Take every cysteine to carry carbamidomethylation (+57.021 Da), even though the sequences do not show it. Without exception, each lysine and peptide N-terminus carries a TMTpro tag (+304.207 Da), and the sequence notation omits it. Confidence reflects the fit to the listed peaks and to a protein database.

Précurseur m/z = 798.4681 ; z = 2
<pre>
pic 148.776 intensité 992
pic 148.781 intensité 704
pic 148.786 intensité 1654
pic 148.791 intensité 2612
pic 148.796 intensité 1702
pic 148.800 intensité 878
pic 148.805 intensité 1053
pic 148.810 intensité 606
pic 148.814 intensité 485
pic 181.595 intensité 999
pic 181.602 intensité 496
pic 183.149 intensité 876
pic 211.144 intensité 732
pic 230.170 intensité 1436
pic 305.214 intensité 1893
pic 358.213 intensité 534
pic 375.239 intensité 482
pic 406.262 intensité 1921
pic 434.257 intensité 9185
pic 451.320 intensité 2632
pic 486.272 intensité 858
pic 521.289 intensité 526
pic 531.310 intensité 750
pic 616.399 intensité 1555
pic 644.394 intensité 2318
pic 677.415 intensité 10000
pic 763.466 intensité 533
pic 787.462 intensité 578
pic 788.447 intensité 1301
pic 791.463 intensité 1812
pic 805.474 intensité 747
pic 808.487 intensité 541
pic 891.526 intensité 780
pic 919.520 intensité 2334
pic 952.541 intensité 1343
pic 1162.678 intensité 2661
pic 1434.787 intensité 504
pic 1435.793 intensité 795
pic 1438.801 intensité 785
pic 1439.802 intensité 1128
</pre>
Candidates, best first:
1) EPIFQPEK	confident, 99%
Modified residues: only the fixed ones; Monoisotopic mass: 1594.9216 Da; Mass error: +0.0 ppm; Bond coverage: 6 of 7; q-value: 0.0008; Protein: Cytochrome P450 3A25 (Cyp3a25, O09158); Position in protein: 480-487; Neutral mass: 1594.922 Da; Residues whose order the peaks leave open: P6-E7
Fragment matches: 677.415 = y(3), 434.257 = b(1), 1162.678 = y(7), 451.320 = y(1), 919.520 = b(5), 644.394 = b(3), 406.262 = a(1), 305.214 = tag ion, 791.463 = b(4), 616.399 = a(3), 952.541 = y(5), 788.447 = y(4)-NH3, 183.149 = internal-PI-CO, 486.272 = internal-PIFQ, 891.526 = a(5), 531.310 = b(2), 805.474 = y(4), 211.144 = internal-PI, 787.462 = y(4)-H2O, 358.213 = internal-PIF, 763.466 = a(4)

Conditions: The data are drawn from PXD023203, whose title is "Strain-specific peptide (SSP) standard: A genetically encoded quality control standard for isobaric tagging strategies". organism=Mus musculus. The sample: material: liver; mixed channels: liver from 8 mouse strains (129S1/SvImJ, A/J, C57BL/6J, CAST/EiJ, NOD/ShiLtJ, NZO/HlLtJ, PWK/PhJ, WSB/EiJ). Protease used: trypsin. Spectra were acquired by HCD fragmentation; the instrument was Orbitrap Eclipse.